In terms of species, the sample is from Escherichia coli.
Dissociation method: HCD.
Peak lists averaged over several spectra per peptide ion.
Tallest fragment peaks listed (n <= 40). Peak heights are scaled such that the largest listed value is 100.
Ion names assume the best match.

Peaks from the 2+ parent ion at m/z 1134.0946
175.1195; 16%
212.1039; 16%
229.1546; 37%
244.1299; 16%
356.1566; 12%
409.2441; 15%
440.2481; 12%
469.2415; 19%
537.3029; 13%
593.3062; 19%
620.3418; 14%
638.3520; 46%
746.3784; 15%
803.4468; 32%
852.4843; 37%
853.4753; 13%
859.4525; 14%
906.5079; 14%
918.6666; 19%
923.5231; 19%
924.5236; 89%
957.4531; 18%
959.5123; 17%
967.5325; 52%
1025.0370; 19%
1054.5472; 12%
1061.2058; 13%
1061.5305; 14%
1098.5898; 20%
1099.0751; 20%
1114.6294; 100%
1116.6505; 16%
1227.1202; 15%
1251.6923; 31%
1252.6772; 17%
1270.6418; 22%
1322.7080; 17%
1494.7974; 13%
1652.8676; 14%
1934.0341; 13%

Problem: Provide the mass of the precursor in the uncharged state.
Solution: Subtract 1.00728 from the m/z and multiply the result by 2: 2266.175 Da.

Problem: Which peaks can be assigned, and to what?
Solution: 175.1195 [y1], 244.1299 [int(TAA)], 409.2441 [int(PTLP)], 440.2481 [int(PTQL)], 593.3062 [y5], 803.4468 [y7], 967.5325 [y18²⁺], 1025.0370 [y19²⁺], 1098.5898 [y20²⁺], 1099.0751 [y20²⁺ iso1], 1114.6294 [y10], 1251.6923 [y11], 1252.6772 [y11 iso1], 1322.7080 [y12], 1494.7974 [y14], 1934.0341 [y18]

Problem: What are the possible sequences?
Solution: AFDPTQLTAAHPTLPIPSYAR (very high)

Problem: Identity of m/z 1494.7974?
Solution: It is y14 at m/z 1494.7974: the last 14 residues (TAAHPTLPIPSYAR), charge 1+.

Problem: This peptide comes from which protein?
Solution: Endolytic peptidoglycan transglycosylase RlpA (rlpA, P10100), residues 100 to 120.